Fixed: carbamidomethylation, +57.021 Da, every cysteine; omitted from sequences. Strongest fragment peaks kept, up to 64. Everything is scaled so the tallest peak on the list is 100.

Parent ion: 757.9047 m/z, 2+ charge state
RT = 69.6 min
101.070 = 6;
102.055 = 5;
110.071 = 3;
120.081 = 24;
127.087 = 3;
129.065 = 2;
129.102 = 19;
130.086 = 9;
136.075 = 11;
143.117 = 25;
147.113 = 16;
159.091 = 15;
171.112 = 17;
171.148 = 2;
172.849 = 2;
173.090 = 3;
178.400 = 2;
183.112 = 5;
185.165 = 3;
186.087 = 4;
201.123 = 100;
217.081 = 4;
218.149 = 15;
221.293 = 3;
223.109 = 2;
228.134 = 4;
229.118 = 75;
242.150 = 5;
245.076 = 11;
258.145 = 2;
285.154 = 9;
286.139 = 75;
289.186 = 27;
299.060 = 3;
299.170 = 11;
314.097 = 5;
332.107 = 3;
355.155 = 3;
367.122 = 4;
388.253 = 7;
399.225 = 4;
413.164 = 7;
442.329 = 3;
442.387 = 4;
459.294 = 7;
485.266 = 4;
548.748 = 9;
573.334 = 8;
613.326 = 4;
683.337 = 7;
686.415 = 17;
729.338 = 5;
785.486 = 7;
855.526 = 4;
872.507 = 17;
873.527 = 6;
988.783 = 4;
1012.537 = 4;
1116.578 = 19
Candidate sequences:
#1 DLGLDESVLNAVAAK, firm, 99%
Modifications: none
Formula: C65H111N17O24
Precursor error: -2.6 ppm
Share of listed intensity explained: 77%
Backbone bonds with an ion: 12 of 14
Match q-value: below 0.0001
Measured neutral mass: 1513.795 Da
Residues the ladder does not order: D1-L2, D5-E6
Peak assignments: {"147.113": "y_1", "218.149": "y_2", "289.186": "y_3", "388.253": "y_4", "459.294": "y_5", "573.334": "y_6", "686.415": "y_7", "785.486": "y_8", "872.507": "y_9", "1116.578": "y_11", "229.118": "b_2", "286.139": "b_3", "399.225": "b_4", "129.102": "y_1-H2O", "130.086": "y_1-NH3", "201.123": "a_2", "258.145": "a_3", "143.117": "int(LG-CO)", "171.112": "int(LG)", "186.087": "int(NA)", "217.081": "int(ES)", "228.134": "int(LN)", "242.150": "int(AVA)", "245.076": "int(DE)", "285.154": "int(NAV)", "299.170": "int(LNA)", "314.097": "int(DES-H2O)", "332.107": "int(DES)", "102.055": "Imm-E"}

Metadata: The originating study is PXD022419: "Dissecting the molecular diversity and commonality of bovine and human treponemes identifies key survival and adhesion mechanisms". The sample: material: cell pellet. The peptides come from proteins digested with trypsin. The spectra were recorded on Q Exactive.